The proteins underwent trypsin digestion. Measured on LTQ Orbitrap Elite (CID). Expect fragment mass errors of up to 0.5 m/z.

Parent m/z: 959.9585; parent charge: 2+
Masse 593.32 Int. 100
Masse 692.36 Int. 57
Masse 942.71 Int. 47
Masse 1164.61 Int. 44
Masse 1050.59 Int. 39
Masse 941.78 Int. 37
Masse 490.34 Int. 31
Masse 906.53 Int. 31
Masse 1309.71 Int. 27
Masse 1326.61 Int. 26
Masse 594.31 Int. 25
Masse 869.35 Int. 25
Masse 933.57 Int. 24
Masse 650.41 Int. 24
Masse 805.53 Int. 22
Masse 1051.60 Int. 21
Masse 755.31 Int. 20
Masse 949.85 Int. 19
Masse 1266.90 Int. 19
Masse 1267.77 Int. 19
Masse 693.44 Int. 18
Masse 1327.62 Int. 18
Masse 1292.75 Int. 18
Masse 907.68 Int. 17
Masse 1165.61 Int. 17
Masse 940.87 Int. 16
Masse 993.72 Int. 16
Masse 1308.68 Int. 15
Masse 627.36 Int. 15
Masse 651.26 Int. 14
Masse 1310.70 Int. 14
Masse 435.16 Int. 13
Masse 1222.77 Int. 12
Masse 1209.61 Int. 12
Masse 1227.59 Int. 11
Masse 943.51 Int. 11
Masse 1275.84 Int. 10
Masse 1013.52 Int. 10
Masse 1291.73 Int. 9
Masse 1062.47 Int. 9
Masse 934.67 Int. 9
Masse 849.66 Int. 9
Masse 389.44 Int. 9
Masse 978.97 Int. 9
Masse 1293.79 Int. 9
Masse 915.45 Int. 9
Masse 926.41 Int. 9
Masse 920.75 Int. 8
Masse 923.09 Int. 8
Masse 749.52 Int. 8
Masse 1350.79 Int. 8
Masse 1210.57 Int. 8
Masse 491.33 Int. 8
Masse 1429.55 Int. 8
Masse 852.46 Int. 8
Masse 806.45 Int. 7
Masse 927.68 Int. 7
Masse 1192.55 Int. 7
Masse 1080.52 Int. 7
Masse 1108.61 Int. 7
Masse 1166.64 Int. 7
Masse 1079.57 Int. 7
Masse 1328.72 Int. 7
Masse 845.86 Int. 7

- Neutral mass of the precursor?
  1917.902 Da [(m/z − 1.00728) × 2].

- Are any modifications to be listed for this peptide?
  Yes, specifically oxidation on M5.

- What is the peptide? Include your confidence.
  #1 DLHNM(+15.99)QNGSTLVCTLTR (98%)

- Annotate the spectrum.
  490.34: y4 | 593.32: y5 | 692.36: y6 | 805.53: y7 | 906.53: y8 | 1050.59: y10 | 1164.61: y11 | 1292.75: y12 | 845.86: y15²⁺ | 627.36: b5 | 755.31: b6 | 869.35: b7 | 926.41: b8 | 1013.52: b9 | 1227.59: b11 | 1326.61: b12 | 1429.55: b13 | 852.46: b7-NH3 | 1209.61: b11-H2O | 1308.68: b12-H2O | 491.33: y4 M+1 | 594.31: y5 M+1 | 693.44: y6 M+1 | 806.45: y7 M+1 | 907.68: y8 M+1 | 1051.60: y10 M+1 | 1165.61: y11 M+1 | 1293.79: y12 M+1 | 1327.62: b12 M+1

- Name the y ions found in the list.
  y4, y5, y6, y7, y8, y10, y11, y12 and y15.

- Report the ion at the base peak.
  m/z 593.32: y5, the last 5 residues (CTLTR), charge 1+.